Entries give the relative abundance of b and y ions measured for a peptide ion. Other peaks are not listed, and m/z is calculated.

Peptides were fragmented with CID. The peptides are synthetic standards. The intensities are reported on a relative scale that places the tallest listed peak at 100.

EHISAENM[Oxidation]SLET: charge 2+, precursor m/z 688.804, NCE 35
249.108	5	y2
267.109	2	b2
380.193	4	b3
391.177	2	b7²⁺
464.695	1	b8²⁺
538.262	2	b5
564.753	17	b10²⁺
596.260	6	y5
624.282	9	y11²⁺
629.274	100	b11²⁺
667.305	9	b6
710.303	4	y6
781.348	3	b7
839.345	3	y7
910.382	4	y8
928.383	6	b8
997.414	3	y9
1015.415	8	b9
1110.498	9	y10
1128.499	18	b10
1257.542	4	b11

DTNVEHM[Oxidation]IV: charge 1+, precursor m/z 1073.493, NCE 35
378.206	1	y3
515.265	17	y4
559.236	3	b5
644.307	5	y5
696.295	33	b6
743.376	4	y6
843.330	65	b7
857.419	6	y7
956.414	100	b8
958.466	48	y8

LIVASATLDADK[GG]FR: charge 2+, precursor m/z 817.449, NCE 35
322.187	12	y2
326.244	8	b3
397.281	9	b4
484.313	6	b5
540.278	2	y8²⁺
555.350	13	b6
564.325	28	y3
575.796	3	y9²⁺
619.312	9	y10²⁺
654.831	23	y11²⁺
656.398	13	b7
656.859	3	b12²⁺
679.352	32	y4
704.365	62	y12²⁺
730.393	2	b13²⁺
750.389	46	y5
760.907	17	y13²⁺
769.482	10	b8
865.416	100	y6
884.509	14	b9
955.546	6	b10
978.500	48	y7
1070.573	9	b11
1079.548	78	y8
1150.585	33	y9
1237.617	43	y10
1308.654	18	y11
1312.711	10	b12
1407.723	8	y12
1459.779	10	b13

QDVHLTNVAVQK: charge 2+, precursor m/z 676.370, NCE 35
445.277	11	y4
454.235	5	b8²⁺
480.220	16	b4
505.293	16	y9²⁺
554.827	37	y10²⁺
593.304	16	b5
603.317	11	b11²⁺
612.341	26	y11²⁺
658.388	100	y6
759.436	26	y7
872.520	21	y8
1009.579	16	y9
1077.569	11	b10
1205.627	5	b11

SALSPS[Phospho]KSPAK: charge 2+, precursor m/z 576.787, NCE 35
218.150	7	y2
272.160	33	b3
315.203	71	y3
349.168	25	y6²⁺
359.193	58	b4
376.173	4	b7²⁺
397.694	22	y7²⁺
402.235	57	y4
419.689	7	b8²⁺
441.210	78	y8²⁺
456.245	19	b5
468.215	12	b9²⁺
497.752	82	y9²⁺
503.734	16	b10²⁺
530.330	62	y5
533.271	33	y10²⁺
623.244	11	b6
697.328	51	y6
751.339	20	b7
794.381	100	y7
838.371	58	b8
881.413	70	y8
935.423	8	b9
994.497	6	y9
1006.461	41	b10
1065.534	1	y10

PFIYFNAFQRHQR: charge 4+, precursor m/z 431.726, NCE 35
147.417	2	y3³⁺
175.119	7	y1
199.451	9	y4³⁺
242.137	3	y5³⁺
245.128	17	b2
291.160	11	y6³⁺
298.672	6	y4²⁺
303.178	5	y2
314.839	12	y7³⁺
352.853	19	y8³⁺
358.213	23	b3
362.702	56	y5²⁺
401.876	10	y9³⁺
436.236	7	y6²⁺
440.236	5	y3
456.230	5	y10³⁺
471.754	83	y7²⁺
474.575	3	b11³⁺
493.925	27	y11³⁺
517.261	2	b12³⁺
521.276	64	b4
528.776	100	y8²⁺
542.948	9	y12³⁺
602.310	20	y9²⁺
642.830	1	b10²⁺
668.344	19	b5
683.842	12	y10²⁺
782.387	12	b6
853.424	4	b7

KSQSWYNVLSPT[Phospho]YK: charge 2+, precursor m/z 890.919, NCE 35
310.176	38	y2
344.193	9	b3
431.225	7	b4
444.217	3	y7²⁺
447.709	5	b7²⁺
491.190	24	y3
497.243	10	b8²⁺
501.239	4	y8²⁺
553.785	9	b9²⁺
582.770	5	y9²⁺
588.243	64	y4
597.301	5	b10²⁺
617.304	21	b5
645.828	8	b11²⁺
675.275	77	y5
719.326	8	y11²⁺
736.334	12	b12²⁺
780.367	29	b6
783.355	14	y12²⁺
788.359	85	y6
817.866	29	b13²⁺
826.871	35	y13²⁺
894.410	2	b7
993.479	36	b8
1001.470	34	y8
1106.563	86	b9
1164.534	31	y9
1193.595	100	b10
1290.648	11	b11
1350.613	10	y10
1437.645	14	y11
1471.662	18	b12
1565.704	5	y12
1634.725	13	b13
1652.736	14	y13

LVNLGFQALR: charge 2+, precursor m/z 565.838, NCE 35
175.119	4	y1
213.160	14	b2
288.203	7	y2
327.203	27	b3
359.240	11	y3
440.287	25	b4
459.761	33	y8²⁺
487.299	16	y4
497.308	9	b5
509.296	6	y9²⁺
634.367	25	y5
644.377	6	b6
691.389	100	y6
772.435	5	b7
804.473	19	y7
843.472	4	b8
918.516	63	y8
956.556	7	b9

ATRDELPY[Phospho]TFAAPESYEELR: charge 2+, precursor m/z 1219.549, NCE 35
417.246	3	y3
444.220	15	b4
546.288	4	y4
573.263	37	b5
686.347	65	b6
706.838	2	y12²⁺
709.352	4	y5
783.400	2	b7
796.384	24	y6
876.879	2	y14²⁺
925.426	3	y7
946.909	2	b16²⁺
1011.430	2	b17²⁺
1022.479	100	y8
1026.429	6	b8
1055.456	2	y17²⁺
1075.951	4	b18²⁺
1093.516	34	y9
1127.477	3	b9
1133.507	13	y18²⁺
1164.553	13	y10
1184.031	7	y19²⁺
1274.545	7	b10
1311.622	11	y11
1345.582	20	b11
1412.669	6	y12
1416.620	58	b12
1642.715	13	b14
1655.699	8	y13
1752.752	94	y14
1865.836	21	y15
1994.878	4	y16

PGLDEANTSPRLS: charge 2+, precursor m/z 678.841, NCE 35
268.166	13	b3
375.235	7	y3
383.193	87	b4
472.288	100	y4
512.235	20	b5
545.262	2	y10²⁺
559.320	94	y5
569.778	50	b11²⁺
583.272	18	b6
601.804	3	y11²⁺
626.320	31	b12²⁺
630.315	3	y12²⁺
660.367	58	y6
697.315	12	b7
774.410	96	y7
798.363	10	b8
845.448	95	y8
885.395	15	b9
974.490	89	y9
982.448	1	b10
1089.517	45	y10
1138.549	1	b11
1202.601	14	y11
1259.623	18	y12

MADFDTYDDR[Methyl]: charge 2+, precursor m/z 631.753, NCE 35
189.135	8	y1
203.085	17	b2
304.162	34	y2
318.112	46	b3
342.153	2	y5²⁺
399.667	1	y6²⁺
419.188	26	y3
465.180	22	b4
473.201	3	y7²⁺
530.715	6	y8²⁺
566.233	18	y9²⁺
580.207	46	b5
582.252	59	y4
681.255	18	b6
683.299	75	y5
798.326	100	y6
844.318	8	b7
945.395	57	y7
959.345	27	b8
1060.422	99	y8
1074.372	8	b9
1131.459	23	y9

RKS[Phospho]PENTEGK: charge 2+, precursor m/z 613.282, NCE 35
204.134	10	y2
274.637	4	y5²⁺
285.203	43	b2
333.177	5	y3
396.674	1	b6²⁺
434.225	14	y4
452.202	15	b3
471.184	30	y8²⁺
511.719	19	b8²⁺
535.232	35	y9²⁺
540.229	42	b9²⁺
548.267	35	y5
549.254	100	b4
677.310	7	y6
678.297	15	b5
774.363	98	y7
792.340	6	b6
893.388	7	b7
941.361	23	y8
1022.430	22	b8
1079.452	21	b9

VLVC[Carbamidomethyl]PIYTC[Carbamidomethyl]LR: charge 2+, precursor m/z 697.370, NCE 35
213.160	6	b2
312.228	7	b3
448.234	4	y3
461.744	7	y7²⁺
472.259	15	b4
541.760	47	y8²⁺
549.281	10	y4
569.312	2	b5
591.294	31	y9²⁺
647.836	8	y10²⁺
682.396	6	b6
712.345	9	y5
825.429	3	y6
845.459	5	b7
922.482	100	y7
946.507	2	b8
1082.512	38	y8
1181.581	11	y9
1219.621	1	b10